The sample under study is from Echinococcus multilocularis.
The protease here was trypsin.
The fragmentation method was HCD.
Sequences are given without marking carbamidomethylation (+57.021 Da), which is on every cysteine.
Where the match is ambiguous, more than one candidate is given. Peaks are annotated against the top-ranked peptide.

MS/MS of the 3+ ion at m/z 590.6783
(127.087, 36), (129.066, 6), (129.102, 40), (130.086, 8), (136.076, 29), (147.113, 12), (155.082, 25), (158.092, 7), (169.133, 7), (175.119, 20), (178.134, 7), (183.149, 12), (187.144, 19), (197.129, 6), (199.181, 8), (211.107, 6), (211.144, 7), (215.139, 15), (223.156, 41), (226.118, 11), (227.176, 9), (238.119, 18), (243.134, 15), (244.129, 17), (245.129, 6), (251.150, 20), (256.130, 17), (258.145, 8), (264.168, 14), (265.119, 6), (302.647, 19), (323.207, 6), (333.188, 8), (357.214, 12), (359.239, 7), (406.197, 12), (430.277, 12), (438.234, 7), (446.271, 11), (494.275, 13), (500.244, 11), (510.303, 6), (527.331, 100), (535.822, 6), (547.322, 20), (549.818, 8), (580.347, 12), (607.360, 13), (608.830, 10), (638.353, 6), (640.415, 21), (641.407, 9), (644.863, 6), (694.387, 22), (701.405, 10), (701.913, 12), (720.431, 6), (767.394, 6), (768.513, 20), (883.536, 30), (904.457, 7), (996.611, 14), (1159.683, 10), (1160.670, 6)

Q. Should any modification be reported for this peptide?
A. Negative.

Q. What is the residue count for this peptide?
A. 16 residues.

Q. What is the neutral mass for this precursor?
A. The calculation (m/z − 1.00728) × 3 returns 1769.013 Da.

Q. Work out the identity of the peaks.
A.
175.119 y1
359.239 y3
430.277 y4
527.331 y5
264.168 y5 2+
640.415 y6
768.513 y7
883.536 y8
996.611 y9
1159.683 y10
580.347 y10 2+
644.863 y11 2+
701.405 y12 2+
155.082 b2
256.130 b3
158.092 y1-NH3
510.303 y5-NH3
238.119 b3-H2O
127.087 a2
183.149 int. LP-CO
187.144 int. TL-CO
197.129 int. TL-H2O
199.181 int. LL-CO
211.144 int. LP
215.139 int. TL
227.176 int. LL
243.134 int. LE
244.129 int. DK
357.214 int. LDK
406.197 int. LEY
136.076 Y immonium

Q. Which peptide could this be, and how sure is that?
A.
- GPTLLEYLDKLPALAR, probability 99%
Probably co-isolated: HISGVILFHETVYQK (3+), giving y1 147.113, b2 251.150, y3 438.234, b5 494.275, b6 607.360, y5 638.353, y6 767.394, y7 904.457